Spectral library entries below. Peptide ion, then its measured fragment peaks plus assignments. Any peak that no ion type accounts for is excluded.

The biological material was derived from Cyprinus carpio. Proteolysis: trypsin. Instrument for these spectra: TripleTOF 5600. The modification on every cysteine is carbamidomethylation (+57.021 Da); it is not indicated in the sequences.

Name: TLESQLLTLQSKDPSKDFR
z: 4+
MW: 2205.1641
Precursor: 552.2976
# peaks
175.118:77 "y1"
187.144:585 "a2"
215.142:150 "b2"
217.080:328 "int ES"
322.187:758 "y2"
326.174:118 "b3-H2O"
344.183:126 "b3"
375.198:175 "y6^2"
437.219:175 "y3"
458.225:134 "int LESQ"
540.277:200 "y9^2"
595.801:126 "y10-NH3^2"
652.333:165 "y5"
655.333:200 "b6-NH3"
660.858:276 "y11^2"
711.370:150 "y12^2"
749.392:999 "y6"
767.916:207 "y13^2"
824.467:148 "y14^2"
864.422:204 "y7"
1079.551:235 "y9"
1190.593:126 "y10-NH3"
END
Conf.: 99%

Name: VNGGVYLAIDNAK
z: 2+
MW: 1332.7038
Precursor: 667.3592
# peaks
129.102:45 "y1-H2O"
136.076:50 "Imm-Y"
172.071:45 "int NG"
214.120:131 "b2"
229.093:192 "int NGG"
300.166:61 "a4"
310.151:50 "b4-H2O"
311.136:217 "b4-NH3"
315.169:56 "y3-NH3"
328.162:167 "b4"
332.193:107 "y3"
348.193:50 "int YLA"
410.210:45 "b5-NH3"
447.218:309 "y4"
543.275:45 "y5-NH3"
560.309:208 "y5"
631.340:530 "y6"
658.347:80 "precursor-H2O^2"
727.410:50 "y7-NH3"
744.428:400 "y7"
890.472:55 "y8-NH3"
907.486:999 "y8"
1006.565:132 "y9"
1063.578:99 "y10"
1120.598:470 "y11"
1234.655:107 "y12"
END
Conf.: 99%

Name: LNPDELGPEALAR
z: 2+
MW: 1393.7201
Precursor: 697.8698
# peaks
175.118:157 "y1"
228.135:195 "b2"
246.154:119 "y2"
342.131:485 "int PDE"
359.243:153 "y3"
512.236:167 "int PDELG"
584.312:353 "y11^2"
713.407:701 "y7"
826.487:234 "y8"
955.524:359 "y9"
1070.558:483 "y10"
1167.604:999 "y11"
END
Conf.: 99%